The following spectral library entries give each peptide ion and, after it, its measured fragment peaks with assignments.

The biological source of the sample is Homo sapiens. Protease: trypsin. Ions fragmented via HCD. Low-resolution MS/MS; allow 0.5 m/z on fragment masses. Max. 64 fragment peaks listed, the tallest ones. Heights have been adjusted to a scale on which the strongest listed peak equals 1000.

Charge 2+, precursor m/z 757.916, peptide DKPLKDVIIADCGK
204.14 316 y2, 207.16 190, 209.08 152,
210.06 501, 211.12 432, 226.15 353 b2-H2O,
231.10 139, 235.05 157, 242.23 190,
244.18 385 b2, 254.28 279, 258.20 109,
264.03 139, 272.18 193, 276.06 119,
280.09 152, 307.18 752 y3, 311.24 114,
339.28 264, 351.15 166, 357.16 119,
367.23 227, 371.11 125, 389.20 177,
422.21 157 y4, 428.36 124, 429.33 110,
454.23 127 b4, 493.26 459 y5, 502.32 117,
547.29 113, 560.36 255, 569.51 112,
580.37 116, 586.35 112, 604.56 130,
606.36 424 y6, 627.35 131, 636.33 206,
636.83 247, 637.43 121, 659.49 244,
666.42 279, 674.42 115, 687.35 170,
700.43 154 y13²⁺, 701.05 118, 719.45 265 y7,
721.80 142, 722.21 164, 740.17 663,
776.50 143, 779.54 334, 780.45 142,
818.51 246 y8, 850.67 183, 909.69 157 b8,
933.56 1000 y9, 934.54 279 y9 M+1, 962.57 226,
965.57 181, 1049.48 242, 1061.69 665 y10,
1174.70 391 y11
Chance of being right: 99%

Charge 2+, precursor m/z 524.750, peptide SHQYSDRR
207.10 46 b2-H2O, 208.09 139 b2-NH3, 225.15 1000 b2,
225.65 21, 226.12 22, 252.13 20,
253.17 20, 266.19 27, 271.25 57,
289.18 27, 294.19 20, 296.15 27,
313.24 147 y2-H2O, 314.23 120, 331.28 547 y2,
335.09 57, 353.20 336 b3, 404.12 33,
412.84 63, 446.24 28 y3, 446.84 20,
472.73 50, 473.32 20, 476.21 37,
481.23 89 y7²⁺, 488.36 26, 494.14 47,
494.72 26, 503.75 26, 507.33 23,
509.77 21, 515.30 32 y4-H2O, 516.14 419 precursor-H2O²⁺,
516.96 23, 533.26 30 y4, 540.23 35,
631.28 29, 632.36 20, 636.38 62,
650.33 62, 661.30 30, 668.39 40,
678.39 67 y5-H2O, 679.36 173 y5-NH3, 696.38 69 y5,
700.36 37 b6-H2O, 701.27 33, 718.34 286 b6,
746.42 22, 747.35 25, 764.46 92,
782.47 34, 788.40 28, 789.40 62,
790.35 85, 806.47 116 y6-H2O, 807.48 319,
807.96 24, 824.47 99 y6, 832.44 23,
846.43 35 a7, 874.45 121 b7, 891.43 23,
892.53 157
Chance of being right: 99%

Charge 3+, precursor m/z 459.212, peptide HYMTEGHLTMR
203.11 40, 205.14 140, 215.14 76,
219.11 384, 223.18 53, 228.17 131,
233.11 92, 251.19 53, 256.14 54,
267.15 338 b4²⁺, 273.16 578 a2, 274.18 54,
288.12 51, 289.15 112 y2-NH3, 295.20 76,
301.18 494 b2, 302.17 69, 306.23 147 y2,
308.22 47, 324.15 44, 329.21 135 y5²⁺,
340.22 39, 344.24 45, 357.67 47,
363.14 46, 389.26 47 y3-H2O, 390.17 71,
397.26 40, 407.27 671 y3, 408.22 105 y3 M+1,
414.24 171 b3-H2O, 414.69 114, 415.19 58,
425.21 43, 428.88 64 b7²⁺, 432.23 89 b3,
472.80 73 y8²⁺, 476.30 49 b8-H2O²⁺, 485.44 40 b8²⁺,
502.28 74 y4-H2O, 503.30 68, 515.29 94 b4-H2O,
520.36 1000 y4, 521.32 190 y4 M+1, 528.25 55,
533.25 75 b4, 538.31 80 y9²⁺, 556.21 40,
657.39 173 y5, 662.29 49 b5, 691.40 100,
701.35 85 b6-H2O, 714.47 372 y6, 715.44 93 y6 M+1,
719.32 326 b6, 720.24 65 b6 M+1, 763.47 70,
825.48 61 y7-H2O, 843.45 252 y7, 844.48 77 y7 M+1,
926.61 48, 944.54 435 y8, 945.51 141 y8 M+1,
1075.56 68 y9
Chance of being right: 99%

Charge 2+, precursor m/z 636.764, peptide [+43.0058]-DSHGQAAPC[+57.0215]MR
208.13 24, 225.16 163, 258.12 20,
282.26 40, 292.13 24, 299.17 24,
304.16 24, 312.23 24, 319.19 22,
322.11 35, 323.04 23, 337.18 34,
338.14 41, 340.20 30, 355.21 77 a3,
365.08 54 b3-H2O, 366.12 37, 383.13 149 b3,
394.25 19, 410.20 24, 412.32 21,
422.32 21 b4-H2O, 440.21 95 b4, 449.20 20 y3-NH3,
465.23 21, 514.23 100 y9²⁺, 514.75 32,
515.08 27, 525.37 18, 531.29 42,
539.81 22, 540.27 37 a5, 546.21 96 y4-NH3,
547.16 23 y4-NH3 M+1, 548.88 23, 551.23 20 b5-NH3,
552.19 28, 557.86 80 y10²⁺, 563.28 409 y4,
563.94 23, 568.26 82 b5, 569.26 22 b5 M+1,
615.23 102, 617.40 25, 622.30 26 b6-NH3,
627.80 20 precursor-H2O²⁺, 628.27 41, 634.29 250 y5,
639.34 108 b6, 667.31 22, 693.29 18 b7-NH3,
705.33 323 y6, 706.38 62 y6 M+1, 710.31 74 b7,
816.38 24 y7-NH3, 833.45 218 y7, 833.77 20,
834.11 23, 834.49 27, 873.44 105 y8-NH3,
890.46 1000 y8, 890.98 21, 891.43 130,
1027.45 19 y9
Chance of being right: 90%